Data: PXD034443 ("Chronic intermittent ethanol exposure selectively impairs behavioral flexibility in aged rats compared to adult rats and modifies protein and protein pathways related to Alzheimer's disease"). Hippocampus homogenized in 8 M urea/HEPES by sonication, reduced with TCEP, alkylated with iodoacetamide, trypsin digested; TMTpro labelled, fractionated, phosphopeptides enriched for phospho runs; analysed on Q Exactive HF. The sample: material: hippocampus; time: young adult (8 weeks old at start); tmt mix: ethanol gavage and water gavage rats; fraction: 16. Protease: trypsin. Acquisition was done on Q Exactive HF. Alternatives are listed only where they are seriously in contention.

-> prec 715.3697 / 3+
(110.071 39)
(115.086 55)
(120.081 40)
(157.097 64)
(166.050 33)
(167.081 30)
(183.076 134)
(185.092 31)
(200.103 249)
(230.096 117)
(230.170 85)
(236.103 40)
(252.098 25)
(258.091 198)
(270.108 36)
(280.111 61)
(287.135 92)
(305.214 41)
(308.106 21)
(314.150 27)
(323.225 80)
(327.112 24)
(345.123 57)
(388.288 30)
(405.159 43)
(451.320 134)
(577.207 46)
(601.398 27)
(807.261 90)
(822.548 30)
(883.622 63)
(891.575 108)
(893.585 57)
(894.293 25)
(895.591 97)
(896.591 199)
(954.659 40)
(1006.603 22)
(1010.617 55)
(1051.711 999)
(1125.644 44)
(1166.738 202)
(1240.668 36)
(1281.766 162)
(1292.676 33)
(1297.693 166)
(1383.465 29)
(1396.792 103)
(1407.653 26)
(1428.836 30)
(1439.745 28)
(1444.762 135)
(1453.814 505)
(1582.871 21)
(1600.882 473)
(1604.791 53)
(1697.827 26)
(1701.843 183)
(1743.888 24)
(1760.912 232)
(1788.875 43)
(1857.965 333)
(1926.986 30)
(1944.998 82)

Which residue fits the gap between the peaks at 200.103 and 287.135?
The observed gap, 87.032, agrees with the residue mass of serine (S), 87.032.

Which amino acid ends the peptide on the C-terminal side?
Lysine, written K.

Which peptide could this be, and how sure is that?
  AQSPC[+57.0215]FGDDDPAK[+304.2071]K[+304.2071] [0.99]

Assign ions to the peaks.
* 120.081 = Imm-F
* 157.097 = int. SP-CO
* 167.081 = int. SP-H2O
* 183.076 = b2-NH3
* 185.092 = int. SP
* 200.103 = b2
* 230.096 = int. PC[+57.0215]-CO
* 258.091 = int. PC[+57.0215]
* 270.108 = b3-NH3
* 280.111 = int. C[+57.0215]F-CO
* 287.135 = b3
* 305.214 = intact tag
* 308.106 = int. C[+57.0215]F
* 327.112 = int. SPC[+57.0215]-H2O
* 345.123 = int. SPC[+57.0215]
* 405.159 = int. PC[+57.0215]F
* 451.320 = y1
* 577.207 = int. PC[+57.0215]FGD
* 601.398 = int. PAK[+304.2071]
* 883.622 = y2
* 954.659 = y3
* 1051.711 = y4
* 1166.738 = y5
* 1281.766 = y6
* 1396.792 = y7
* 1453.814 = y8
* 1582.871 = y9-H2O
* 1600.882 = y9
* 1743.888 = y10-NH3
* 1760.912 = y10
* 1857.965 = y11
* 1926.986 = y12-H2O
* 1944.998 = y12

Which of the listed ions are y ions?
y1, y2, y3, y4, y5, y6, y7, y8, y9, y10, y11 and y12.